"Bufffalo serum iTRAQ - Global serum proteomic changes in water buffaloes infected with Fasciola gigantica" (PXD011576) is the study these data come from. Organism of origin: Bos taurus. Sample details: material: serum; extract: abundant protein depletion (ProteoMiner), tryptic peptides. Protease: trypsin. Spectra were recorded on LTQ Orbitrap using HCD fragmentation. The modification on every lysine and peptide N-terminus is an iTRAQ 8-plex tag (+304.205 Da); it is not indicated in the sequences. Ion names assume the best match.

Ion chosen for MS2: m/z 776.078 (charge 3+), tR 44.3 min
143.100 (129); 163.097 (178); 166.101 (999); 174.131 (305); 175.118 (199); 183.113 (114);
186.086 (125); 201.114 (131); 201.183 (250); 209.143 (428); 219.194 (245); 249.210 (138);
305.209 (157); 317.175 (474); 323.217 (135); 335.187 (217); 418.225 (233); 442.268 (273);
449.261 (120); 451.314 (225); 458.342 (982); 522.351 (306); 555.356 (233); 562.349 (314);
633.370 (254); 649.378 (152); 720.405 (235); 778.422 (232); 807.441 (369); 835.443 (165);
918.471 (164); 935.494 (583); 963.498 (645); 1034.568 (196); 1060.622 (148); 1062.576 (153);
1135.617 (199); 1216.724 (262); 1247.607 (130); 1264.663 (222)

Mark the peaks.
175.118	y1 +R
633.370	y5
720.405	y6 +S
807.441	y7 +S
935.494	y8 +Q
1034.568	y9 +V
1135.617	y10 +T
1264.663	y11 +E
449.261	b2 +SG
562.349	b3 +I
649.378	b4 +S
778.422	b5 +E
835.443	b6 +G
963.498	b7 +Q
1062.576	b8 +V
918.471	y8-NH3
1247.607	y11-NH3

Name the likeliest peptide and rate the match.
SGISEGQVETVQSSPITFR (confidence 99%)